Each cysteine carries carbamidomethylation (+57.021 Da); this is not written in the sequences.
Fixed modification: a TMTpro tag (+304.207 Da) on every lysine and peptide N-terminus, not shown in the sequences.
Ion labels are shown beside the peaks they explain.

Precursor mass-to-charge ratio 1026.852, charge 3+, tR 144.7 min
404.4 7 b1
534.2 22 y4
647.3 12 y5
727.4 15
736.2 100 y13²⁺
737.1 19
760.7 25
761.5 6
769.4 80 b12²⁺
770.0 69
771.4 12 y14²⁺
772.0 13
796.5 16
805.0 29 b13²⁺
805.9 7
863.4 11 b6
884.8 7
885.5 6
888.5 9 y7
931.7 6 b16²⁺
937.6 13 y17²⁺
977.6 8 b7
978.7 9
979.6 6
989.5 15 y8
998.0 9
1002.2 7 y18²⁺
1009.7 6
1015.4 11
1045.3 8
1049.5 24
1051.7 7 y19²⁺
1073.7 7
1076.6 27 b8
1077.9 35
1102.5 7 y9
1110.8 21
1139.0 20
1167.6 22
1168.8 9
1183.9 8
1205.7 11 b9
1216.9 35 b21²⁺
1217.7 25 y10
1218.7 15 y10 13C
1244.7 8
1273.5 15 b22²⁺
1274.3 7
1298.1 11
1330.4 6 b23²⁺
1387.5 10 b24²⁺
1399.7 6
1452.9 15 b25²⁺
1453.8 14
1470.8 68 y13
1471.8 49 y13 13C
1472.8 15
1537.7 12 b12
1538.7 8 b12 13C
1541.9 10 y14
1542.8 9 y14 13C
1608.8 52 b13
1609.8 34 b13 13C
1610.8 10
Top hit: VSTGDVNVEM(ox)NAAPGVDLTQLLNNMR (confidence 99%)
PTMs: oxidation on M10; Chemical formula: C122[13C]7H217N35[15N]2O45S2; Calculated monoisotopic mass: 3077.5446 Da; Bonds covered: 16 of 25; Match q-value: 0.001; Observed mass: 3077.534 Da; Peptide ends: one end was not made by the enzyme; Order not fixed by the main ion series: S2-V6, M10-A12, P14-V16, Q20-L21

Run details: Organism(s): Homo sapiens. Recorded for this sample: strain: HEK293A; material: cells; extract: streptavidin pulldown of biotinylated proteins; multiplexed conditions: Galphaq(Q209L)-TurboID, Galphaq(wild type)-TurboID, TurboID-CaaX control. Proteolysis: trypsin. Run on Orbitrap Fusion, fragmented with CID. Expect fragment mass errors of up to 0.5 m/z.